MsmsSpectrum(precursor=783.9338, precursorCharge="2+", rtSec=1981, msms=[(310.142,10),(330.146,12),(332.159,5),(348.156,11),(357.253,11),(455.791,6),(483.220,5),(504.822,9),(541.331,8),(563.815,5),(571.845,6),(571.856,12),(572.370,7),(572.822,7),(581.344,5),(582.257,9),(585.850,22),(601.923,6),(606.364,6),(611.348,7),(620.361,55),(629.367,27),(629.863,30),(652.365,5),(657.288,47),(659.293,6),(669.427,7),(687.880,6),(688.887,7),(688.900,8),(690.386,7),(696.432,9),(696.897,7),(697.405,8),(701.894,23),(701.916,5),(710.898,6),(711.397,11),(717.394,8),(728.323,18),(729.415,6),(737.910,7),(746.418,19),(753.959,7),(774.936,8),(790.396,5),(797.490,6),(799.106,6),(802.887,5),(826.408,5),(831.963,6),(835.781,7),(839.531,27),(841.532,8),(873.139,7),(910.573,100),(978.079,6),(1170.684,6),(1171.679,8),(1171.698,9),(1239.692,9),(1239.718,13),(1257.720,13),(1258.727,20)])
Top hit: ITGLGVKGIAPYSYAG - very high, 99%
PTMs: none
Chemical formula: C73H115N17O21
Monoisotopic mass: 1565.8453 Da
Intensity explained: 68%
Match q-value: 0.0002
Precursor neutral mass: 1565.853 Da
Residues whose order the peaks leave open: I1-V6, G8-I9, P11-Y12
Fragment annotation:
* 310.142 = y3
* 330.146 = PYS-H2O internal
* 332.159 = APY internal
* 348.156 = PYS internal
* 455.791 = b10^2
* 541.331 = b6
* 582.257 = PYSYA internal
* 585.850 = b12^2
* 620.361 = b13-H2O^2
* 629.367 = b13^2
* 629.863 = b13^2 M+1
* 657.288 = y6
* 669.427 = b7
* 701.894 = b14-H2O^2
* 710.898 = b14^2
* 711.397 = b14^2 M+1
* 728.323 = y7
* 737.910 = b15-NH3^2
* 746.418 = b15^2
* 774.936 = precursor-H2O^2
* 839.531 = b9
* 910.573 = b10
* 1170.684 = b12
* 1171.679 = b12 M+1
* 1239.718 = b13-H2O
* 1257.720 = b13
* 1258.727 = b13 M+1

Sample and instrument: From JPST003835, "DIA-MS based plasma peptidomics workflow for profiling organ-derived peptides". Derived from Mus musculus. Recorded for this sample: material: liver; extract: endogenous peptide extract. Undigested sample; no protease applied. Instrument = timsTOF HT.